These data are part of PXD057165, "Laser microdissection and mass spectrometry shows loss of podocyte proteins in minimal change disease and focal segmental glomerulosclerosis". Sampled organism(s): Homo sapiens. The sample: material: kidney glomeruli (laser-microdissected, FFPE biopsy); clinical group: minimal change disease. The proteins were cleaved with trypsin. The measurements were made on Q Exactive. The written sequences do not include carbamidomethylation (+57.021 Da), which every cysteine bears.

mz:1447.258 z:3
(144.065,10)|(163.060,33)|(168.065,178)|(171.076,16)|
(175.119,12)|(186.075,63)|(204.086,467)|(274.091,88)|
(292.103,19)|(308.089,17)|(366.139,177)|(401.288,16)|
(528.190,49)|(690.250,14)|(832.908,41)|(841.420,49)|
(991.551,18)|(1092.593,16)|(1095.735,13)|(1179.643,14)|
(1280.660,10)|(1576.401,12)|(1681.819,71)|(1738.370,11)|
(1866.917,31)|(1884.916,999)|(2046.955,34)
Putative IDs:
- TAN[+2657.9207]DTSTEAYNLLLR (confidence 90%)
Modified residues: an N-glycan of composition HexNAc4Hex6NeuAc3 on N3 | Molecular formula: C172H279N27O101 | Calculated monoisotopic mass: 4338.7526 Da | Protein: Laminin subunit gamma-1 (LAMC1, P11047) | Neutral mass: 4338.752 Da | Order taken from the database: T1-D4, E8-L12
Ion assignments: 144.065: HexNAc fragment oxonium, 168.065: HexNAc-2H2O oxonium, 175.119: y1, 186.075: HexNAc-H2O oxonium, 204.086: HexNAc oxonium, 274.091: NeuAc-H2O oxonium, 292.103: NeuAc oxonium, 366.139: HexHexNAc oxonium, 401.288: y3, 528.190: Hex2HexNAc oxonium, 841.420: Y0 2+, 991.551: y8, 1092.593: y9, 1179.643: y10, 1280.660: y11, 1681.819: Y0, 1884.916: Y1